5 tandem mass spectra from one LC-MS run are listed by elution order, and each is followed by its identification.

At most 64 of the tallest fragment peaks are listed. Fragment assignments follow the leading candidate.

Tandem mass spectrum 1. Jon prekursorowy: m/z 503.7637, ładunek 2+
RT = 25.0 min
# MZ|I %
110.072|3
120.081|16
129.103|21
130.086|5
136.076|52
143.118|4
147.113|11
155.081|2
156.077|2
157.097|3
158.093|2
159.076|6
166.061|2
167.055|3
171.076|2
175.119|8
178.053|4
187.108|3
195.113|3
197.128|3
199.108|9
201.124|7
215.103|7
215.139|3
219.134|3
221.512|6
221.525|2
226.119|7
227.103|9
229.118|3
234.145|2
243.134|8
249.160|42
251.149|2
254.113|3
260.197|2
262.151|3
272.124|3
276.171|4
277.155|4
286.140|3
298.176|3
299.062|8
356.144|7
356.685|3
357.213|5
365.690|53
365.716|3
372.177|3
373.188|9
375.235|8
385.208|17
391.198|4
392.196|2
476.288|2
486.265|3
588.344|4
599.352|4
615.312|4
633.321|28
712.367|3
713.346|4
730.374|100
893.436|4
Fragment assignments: 730.374: y6; 365.690: y6(2+); 136.076: imm Y; 249.160: a2; 633.321: y5; 199.108: internal-PE-CO; 227.103: internal-PE; 375.235: y3; 243.134: internal-EL; 175.119: y1; 356.144: internal-PEE; 201.124: internal-LS; 893.436: y7; 277.155: b2; 615.312: y5-H2O; 713.346: y6-NH3; 356.685: y6-H2O(2+); 215.139: internal-EL-CO; 486.265: y4-H2O; 262.151: y2; 372.177: internal-EEL; 712.367: y6-H2O; 158.093: y1-NH3
Ranking:
* IYPEELSR [0.99]
Backbone bonds with an ion: 6 of 7; Protein match: Podocan (PODN, Q7Z5L7); Precursor neutral mass: 1005.513 Da; Order taken from the database: none

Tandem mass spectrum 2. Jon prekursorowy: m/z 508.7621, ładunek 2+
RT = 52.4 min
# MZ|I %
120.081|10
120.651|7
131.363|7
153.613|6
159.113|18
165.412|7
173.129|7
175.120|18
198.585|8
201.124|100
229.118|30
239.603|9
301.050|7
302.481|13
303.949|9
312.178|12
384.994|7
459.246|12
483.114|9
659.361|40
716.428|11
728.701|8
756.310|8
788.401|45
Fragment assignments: 201.124: a2; 788.401: y6; 659.361: y5; 229.118: b2; 175.120: y1; 459.246: y3; 312.178: y2; 120.081: imm F
Ranking:
* DLESLFHR [0.99]
Backbone bonds with an ion: 5 of 7; Protein match: Lamin-B2 (LMNB2, Q03252); Precursor neutral mass: 1015.510 Da; Order taken from the database: D1-L2, S4-L5

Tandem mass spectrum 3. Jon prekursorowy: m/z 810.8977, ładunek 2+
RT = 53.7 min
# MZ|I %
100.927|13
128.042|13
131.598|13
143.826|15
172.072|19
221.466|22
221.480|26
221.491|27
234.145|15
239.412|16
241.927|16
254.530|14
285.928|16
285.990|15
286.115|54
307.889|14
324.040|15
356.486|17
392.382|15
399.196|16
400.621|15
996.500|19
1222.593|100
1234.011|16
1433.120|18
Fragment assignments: 1222.593: y12; 286.115: b3; 996.500: y10; 172.072: b2; 399.196: b4; 234.145: y2
Ranking:
* NGNLPEFGDAISTASK [0.90]
Backbone bonds with an ion: 5 of 15; Protein match: Talin-1 (TLN1, Q9Y490); Precursor neutral mass: 1619.781 Da; Order taken from the database: N1-G2, P5-E6, F7-A14, S15-K16

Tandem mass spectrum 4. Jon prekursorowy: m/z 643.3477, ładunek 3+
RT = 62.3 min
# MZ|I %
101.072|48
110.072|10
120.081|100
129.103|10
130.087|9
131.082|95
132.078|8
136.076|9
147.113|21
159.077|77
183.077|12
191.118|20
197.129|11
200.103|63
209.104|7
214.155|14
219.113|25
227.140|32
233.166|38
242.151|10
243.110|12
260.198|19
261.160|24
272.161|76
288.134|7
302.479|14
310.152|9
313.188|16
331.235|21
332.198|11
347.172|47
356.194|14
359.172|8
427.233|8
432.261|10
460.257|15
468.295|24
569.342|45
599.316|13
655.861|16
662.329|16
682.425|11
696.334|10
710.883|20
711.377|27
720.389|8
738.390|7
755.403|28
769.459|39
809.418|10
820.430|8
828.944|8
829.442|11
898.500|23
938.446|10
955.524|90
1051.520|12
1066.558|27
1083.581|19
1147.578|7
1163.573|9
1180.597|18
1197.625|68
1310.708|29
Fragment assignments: 101.072: imm Q; 711.377: y6; 468.295: y4; 147.113: y1; 331.235: y3; 260.198: y2; 356.194: y6(2+); 183.077: b2; 110.072: imm H; 129.103: y1-H2O; 130.087: y1-NH3
Ranking:
* (pyro)-QAIMKLNGHQLENHALK [0.90]
Backbone bonds with an ion: 6 of 16; Protein match: Insulin-like growth factor 2 mRNA-binding protein 1 (IGF2BP1, Q9NZI8); Precursor neutral mass: 1927.021 Da; Order taken from the database: Q1-A2, I3-L11, E12-N13

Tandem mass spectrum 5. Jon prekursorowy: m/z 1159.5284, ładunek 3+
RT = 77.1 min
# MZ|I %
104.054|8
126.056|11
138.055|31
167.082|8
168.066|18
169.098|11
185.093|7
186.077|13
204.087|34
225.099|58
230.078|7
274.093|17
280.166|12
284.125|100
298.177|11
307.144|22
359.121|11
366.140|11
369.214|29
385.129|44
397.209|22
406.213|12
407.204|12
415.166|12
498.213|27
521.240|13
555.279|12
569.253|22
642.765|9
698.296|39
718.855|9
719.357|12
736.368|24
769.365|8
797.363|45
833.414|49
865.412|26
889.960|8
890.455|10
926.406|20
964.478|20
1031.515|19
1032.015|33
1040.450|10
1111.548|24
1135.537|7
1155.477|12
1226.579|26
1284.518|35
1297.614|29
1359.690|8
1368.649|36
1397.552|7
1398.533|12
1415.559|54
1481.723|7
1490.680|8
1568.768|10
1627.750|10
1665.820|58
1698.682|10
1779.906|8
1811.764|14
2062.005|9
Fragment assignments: 284.125: internal-PAD; 225.099: b2; 1665.820: y15; 1415.559: b12; 833.414: y15(2+); 797.363: b7; 385.129: b3; 698.296: b6; 1368.649: y12; 1284.518: b11; 1032.015: y19(2+)+i; 1297.614: y11; 369.214: internal-PSLA; 498.213: b4; 1226.579: y10; 865.412: y7; 736.368: y6; 1111.548: y9; 307.144: y2; 569.253: b5; 397.209: internal-PADL; 964.478: y8; 926.406: b8; 1031.515: y19(2+); 1811.764: b16; 521.240: y4; 406.213: y3; 555.279: internal-PSLAAD; 415.166: internal-MPAD; 280.166: internal-LPS-H2O; 1155.477: b10; 1398.533: b12-NH3; 298.177: internal-LPS; 359.121: internal-END; 169.098: internal-PA; 890.455: y16(2+)+i; 1568.768: y14; 1040.450: b9; 1698.682: b15; 2062.005: y19; 642.765: b11(2+); 889.960: y16(2+); 769.365: a7; 167.082: internal-PS-H2O; 104.054: imm M; 1397.552: b12-H2O; 185.093: internal-PS; 1481.723: y13; 230.078: internal-ND
Ranking:
* SHC(cam)IAEVENDEMPADLPSLAADFVESKDVC(cam)K [0.99]
Backbone bonds with an ion: 25 of 30; Protein match: Albumin (ALB, P02768); Precursor neutral mass: 3475.563 Da; Order taken from the database: S1-H2, P13-D15, S26-K27, C30-K31

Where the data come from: The sample under study is from Homo sapiens. Cleaved with trypsin. Instrument for these spectra: Q Exactive.